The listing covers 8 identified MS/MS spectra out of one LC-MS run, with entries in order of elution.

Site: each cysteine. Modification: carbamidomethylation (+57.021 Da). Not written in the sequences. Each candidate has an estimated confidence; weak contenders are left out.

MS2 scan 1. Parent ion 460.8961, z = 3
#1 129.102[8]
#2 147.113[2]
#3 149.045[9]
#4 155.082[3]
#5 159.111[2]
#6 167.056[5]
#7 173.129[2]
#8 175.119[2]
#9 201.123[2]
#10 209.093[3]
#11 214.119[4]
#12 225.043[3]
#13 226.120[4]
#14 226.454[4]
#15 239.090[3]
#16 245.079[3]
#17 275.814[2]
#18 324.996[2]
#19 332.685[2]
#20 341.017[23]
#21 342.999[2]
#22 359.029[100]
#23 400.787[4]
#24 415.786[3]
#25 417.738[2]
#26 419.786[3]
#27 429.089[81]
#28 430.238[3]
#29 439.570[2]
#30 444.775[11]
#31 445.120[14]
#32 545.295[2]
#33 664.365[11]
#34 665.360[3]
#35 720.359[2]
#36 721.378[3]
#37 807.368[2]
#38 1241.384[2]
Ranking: {"GSM[Oxidation]PSALGPHPSAR": 0.90}
Precursor error: +3.5 ppm
Peak identities:
175.119: y1
332.685: y6^2+
417.738: y8^2+
430.238: y4
545.295: y11^2+
664.365: y6
721.378: y7

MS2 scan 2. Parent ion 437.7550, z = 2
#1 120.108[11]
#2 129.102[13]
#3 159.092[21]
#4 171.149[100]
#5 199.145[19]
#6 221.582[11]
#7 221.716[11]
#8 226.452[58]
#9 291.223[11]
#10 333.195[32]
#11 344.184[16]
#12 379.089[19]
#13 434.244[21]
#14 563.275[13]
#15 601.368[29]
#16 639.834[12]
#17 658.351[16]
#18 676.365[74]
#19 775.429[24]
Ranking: {"VVELTWK": 0.95}
Precursor error: -0.6 ppm
Peak identities:
129.102: y1-H2O
159.092: immonium W
171.149: a2
199.145: b2
333.195: y2
344.184: int. ELT
434.244: y3
658.351: y5-H2O
676.365: y5
775.429: y6

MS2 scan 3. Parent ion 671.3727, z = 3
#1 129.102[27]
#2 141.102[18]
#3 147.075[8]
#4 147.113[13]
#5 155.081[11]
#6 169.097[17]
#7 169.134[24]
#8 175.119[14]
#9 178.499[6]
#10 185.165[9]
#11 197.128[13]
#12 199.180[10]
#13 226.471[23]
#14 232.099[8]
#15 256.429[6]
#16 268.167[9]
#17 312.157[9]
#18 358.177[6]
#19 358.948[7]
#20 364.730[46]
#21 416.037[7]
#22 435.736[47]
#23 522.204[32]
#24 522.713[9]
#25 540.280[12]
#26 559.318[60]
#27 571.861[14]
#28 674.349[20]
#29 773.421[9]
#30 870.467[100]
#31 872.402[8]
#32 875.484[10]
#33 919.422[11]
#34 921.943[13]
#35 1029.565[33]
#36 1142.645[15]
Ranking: {"KVTVSTTTGPGIPVDPSVTR": 0.90}
Precursor error: +0.6 ppm
Peak identities:
155.081: int. GP
169.134: int. PV-CO
175.119: y1
197.128: int. PV
268.167: int. PGI
312.157: int. PVD
435.736: y8^2+
559.318: y5
674.349: y6
773.421: y7
870.467: y8
875.484: b9
1029.565: b11
1142.645: b12

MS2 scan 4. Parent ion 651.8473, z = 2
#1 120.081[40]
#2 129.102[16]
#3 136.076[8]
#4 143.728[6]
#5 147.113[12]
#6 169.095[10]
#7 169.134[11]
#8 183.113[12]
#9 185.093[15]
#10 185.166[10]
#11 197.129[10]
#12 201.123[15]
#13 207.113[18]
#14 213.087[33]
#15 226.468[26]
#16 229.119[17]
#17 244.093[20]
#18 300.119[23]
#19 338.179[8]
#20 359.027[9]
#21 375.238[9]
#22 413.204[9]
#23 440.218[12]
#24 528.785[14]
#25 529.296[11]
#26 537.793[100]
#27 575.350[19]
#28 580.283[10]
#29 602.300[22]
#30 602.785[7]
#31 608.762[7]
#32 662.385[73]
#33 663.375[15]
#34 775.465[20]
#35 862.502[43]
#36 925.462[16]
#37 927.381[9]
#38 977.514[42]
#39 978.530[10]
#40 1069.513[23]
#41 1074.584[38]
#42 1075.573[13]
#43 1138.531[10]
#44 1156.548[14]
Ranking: {"LDPDSLSTVVTR": 0.99}
Precursor error: -2.0 ppm
Peak identities:
185.093: int. DP-CO
201.123: a2
213.087: int. DP
229.119: b2
300.119: int. PDS
375.238: y3
413.204: int. PDSL
528.785: y10-H2O^2+
537.793: y10^2+
575.350: y5
662.385: y6
775.465: y7
862.502: y8
977.514: y9
1074.584: y10

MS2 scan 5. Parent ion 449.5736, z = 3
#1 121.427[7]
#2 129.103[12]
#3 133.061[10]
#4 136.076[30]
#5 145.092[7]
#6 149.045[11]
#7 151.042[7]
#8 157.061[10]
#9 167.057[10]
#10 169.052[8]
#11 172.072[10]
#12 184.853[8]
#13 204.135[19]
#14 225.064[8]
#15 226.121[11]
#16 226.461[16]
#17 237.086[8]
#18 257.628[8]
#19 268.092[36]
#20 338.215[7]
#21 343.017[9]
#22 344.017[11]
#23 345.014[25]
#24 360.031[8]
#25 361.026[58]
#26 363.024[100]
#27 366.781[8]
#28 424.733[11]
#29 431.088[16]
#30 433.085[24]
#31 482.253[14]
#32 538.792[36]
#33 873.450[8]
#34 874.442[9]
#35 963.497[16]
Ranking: {"NGVLDYLRPDGK": 0.90}
Precursor error: -0.0 ppm
Peak identities:
129.103: y1-H2O
136.076: immonium Y
172.072: b2
204.135: y2
424.733: y7^2+
482.253: y8^2+
538.792: y9^2+
963.497: y8

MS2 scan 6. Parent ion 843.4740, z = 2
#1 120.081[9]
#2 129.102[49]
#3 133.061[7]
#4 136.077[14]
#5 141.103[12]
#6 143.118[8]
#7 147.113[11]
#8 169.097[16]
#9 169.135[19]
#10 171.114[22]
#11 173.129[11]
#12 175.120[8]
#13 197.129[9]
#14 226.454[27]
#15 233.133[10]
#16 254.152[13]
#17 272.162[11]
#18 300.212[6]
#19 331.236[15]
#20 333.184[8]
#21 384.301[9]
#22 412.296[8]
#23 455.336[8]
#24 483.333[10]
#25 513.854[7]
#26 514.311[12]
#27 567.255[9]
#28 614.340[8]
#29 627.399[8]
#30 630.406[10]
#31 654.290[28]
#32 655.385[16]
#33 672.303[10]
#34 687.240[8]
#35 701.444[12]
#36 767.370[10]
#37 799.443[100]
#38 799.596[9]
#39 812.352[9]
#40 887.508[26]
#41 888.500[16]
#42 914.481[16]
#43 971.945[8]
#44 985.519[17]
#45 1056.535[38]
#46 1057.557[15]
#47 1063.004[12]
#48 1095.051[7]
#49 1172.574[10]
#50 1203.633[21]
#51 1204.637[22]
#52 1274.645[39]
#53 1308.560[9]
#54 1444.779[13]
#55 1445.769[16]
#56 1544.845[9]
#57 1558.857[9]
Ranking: {"KLGLAFAADPSQQLAR": 0.99}
Precursor error: +4.4 ppm
Peak identities:
120.081: immonium F
175.120: y1
384.301: a4
412.296: b4
455.336: a5
483.333: b5
630.406: b6
701.444: b7
799.443: y7
887.508: b9
914.481: y8
985.519: y9
1056.535: y10
1203.633: y11
1204.637: y11 iso1
1274.645: y12
1444.779: y14

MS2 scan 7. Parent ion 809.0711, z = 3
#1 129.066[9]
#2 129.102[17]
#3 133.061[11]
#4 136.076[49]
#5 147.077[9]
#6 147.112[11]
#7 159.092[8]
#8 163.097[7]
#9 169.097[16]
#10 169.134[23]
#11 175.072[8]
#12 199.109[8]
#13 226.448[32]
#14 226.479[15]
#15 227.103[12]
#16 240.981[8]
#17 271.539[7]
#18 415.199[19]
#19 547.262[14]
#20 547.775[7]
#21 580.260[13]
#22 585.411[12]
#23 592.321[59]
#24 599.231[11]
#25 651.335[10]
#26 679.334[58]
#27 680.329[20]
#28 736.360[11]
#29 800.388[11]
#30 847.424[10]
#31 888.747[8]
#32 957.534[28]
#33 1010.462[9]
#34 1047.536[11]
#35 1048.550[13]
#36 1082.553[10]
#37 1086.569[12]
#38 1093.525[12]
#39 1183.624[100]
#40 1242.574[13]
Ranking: {"AHGWQVPAYTMPEGAEDVVVLR": 0.90}
Precursor error: +0.8 ppm
Peak identities:
129.066: int. GA
136.076: immonium Y
159.092: immonium W
169.097: int. PA
199.109: int. PE-CO
227.103: int. PE
547.262: b10-H2O^2+
580.260: b5
585.411: y5
592.321: y11^2+
599.231: int. PEGAED
651.335: a6
679.334: b6
847.424: b8
957.534: y9
1086.569: y10
1093.525: b10-H2O
1183.624: y11
1242.574: b11

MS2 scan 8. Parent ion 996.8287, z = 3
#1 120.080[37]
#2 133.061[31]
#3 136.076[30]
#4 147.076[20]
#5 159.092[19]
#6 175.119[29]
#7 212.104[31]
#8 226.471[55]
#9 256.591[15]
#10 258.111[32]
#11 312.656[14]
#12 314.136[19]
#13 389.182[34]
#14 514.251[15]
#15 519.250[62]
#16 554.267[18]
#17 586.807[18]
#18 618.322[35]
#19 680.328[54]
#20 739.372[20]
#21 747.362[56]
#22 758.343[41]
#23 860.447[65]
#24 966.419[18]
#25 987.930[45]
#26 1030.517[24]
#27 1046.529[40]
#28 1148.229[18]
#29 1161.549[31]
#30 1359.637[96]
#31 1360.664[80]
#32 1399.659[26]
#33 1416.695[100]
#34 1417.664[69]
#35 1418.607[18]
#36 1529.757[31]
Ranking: {"VFDNLDALAAAAGTELGPTDWLEVTQDR": 0.90}
Precursor error: +4.4 ppm
Peak identities:
120.080: immonium F
159.092: immonium W
175.119: y1
314.136: int. PTD
519.250: y4
618.322: y5
680.328: y11^2+
747.362: y6
758.343: b7-NH3
860.447: y7
1030.517: b10
1046.529: y8
1161.549: y9
1359.637: y11
1399.659: y12-NH3
1529.757: y13

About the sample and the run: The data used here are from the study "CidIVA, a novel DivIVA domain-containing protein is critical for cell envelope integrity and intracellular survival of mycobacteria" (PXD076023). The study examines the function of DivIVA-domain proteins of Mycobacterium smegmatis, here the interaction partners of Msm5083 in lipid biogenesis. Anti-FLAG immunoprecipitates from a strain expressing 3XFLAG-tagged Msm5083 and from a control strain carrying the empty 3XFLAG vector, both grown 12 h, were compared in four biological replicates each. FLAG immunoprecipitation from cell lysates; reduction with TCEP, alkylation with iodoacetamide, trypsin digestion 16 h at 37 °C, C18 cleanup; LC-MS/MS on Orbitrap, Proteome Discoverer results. Digestion enzyme: trypsin. Run on orbitrap, fragmented with HCD.